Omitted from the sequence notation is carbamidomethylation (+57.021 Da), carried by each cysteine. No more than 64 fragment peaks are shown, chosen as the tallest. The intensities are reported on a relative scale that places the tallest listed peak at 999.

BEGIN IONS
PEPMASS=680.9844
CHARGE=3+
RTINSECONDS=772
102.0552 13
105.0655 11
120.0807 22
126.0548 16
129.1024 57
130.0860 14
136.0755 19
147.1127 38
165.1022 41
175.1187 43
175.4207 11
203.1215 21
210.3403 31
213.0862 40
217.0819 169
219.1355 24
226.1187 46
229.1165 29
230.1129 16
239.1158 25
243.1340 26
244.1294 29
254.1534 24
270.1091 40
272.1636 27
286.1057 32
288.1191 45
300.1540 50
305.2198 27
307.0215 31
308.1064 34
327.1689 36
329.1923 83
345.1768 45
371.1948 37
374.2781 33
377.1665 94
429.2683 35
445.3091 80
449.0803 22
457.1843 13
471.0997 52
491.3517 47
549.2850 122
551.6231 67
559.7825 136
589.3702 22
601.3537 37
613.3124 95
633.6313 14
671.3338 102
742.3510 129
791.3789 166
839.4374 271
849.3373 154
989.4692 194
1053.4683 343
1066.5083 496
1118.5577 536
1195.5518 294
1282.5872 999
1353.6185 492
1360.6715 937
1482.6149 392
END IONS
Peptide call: SEATAVEASEGGDNYDAKVK
Match confidence: 99%
Alternatives: nothing close
Modified residues: none
Molecular formula: C84H133N23O36
Calculated monoisotopic mass: 2039.9284 Da
Mass error: +1.5 ppm
Cleavages seen: 10 of 19
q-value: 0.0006
Protein match: H/ACA ribonucleoprotein complex subunit 2 (CHLRE_16g690500v5, A8JB67)
Observed mass: 2039.931 Da
Residues the ladder does not order: S1-E2, T4-A5, V6-E7, G11-D16, K18-V19
Ions assigned: 102.0552 (E immonium), 129.1024 (y1-H2O+), 130.0860 (y1-NH3+), 136.0755 (Y immonium), 147.1127 (y1+), 217.0819 (b2+), 226.1187 (int ATA-H2O), 244.1294 (int ATA), 270.1091 (b3-H2O+), 272.1636 (y5-NH3++), 288.1191 (b3+), 300.1540 (int AVE), 371.1948 (int AVEA), 374.2781 (y3+), 445.3091 (y4+), 791.3789 (y15++), 1066.5083 (y10+), 1195.5518 (y11+), 1282.5872 (y12+), 1353.6185 (y13+)

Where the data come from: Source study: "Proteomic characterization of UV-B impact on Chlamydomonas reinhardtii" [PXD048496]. Source species: Chlamydomonas reinhardtii. Sample conditions: material: cells, membrane-enriched pellet; treatment: control (UV-B blocked); time: 16 h; medium: High Salt Medium. The enzyme used for digestion was trypsin. Data acquired on Q Exactive HF.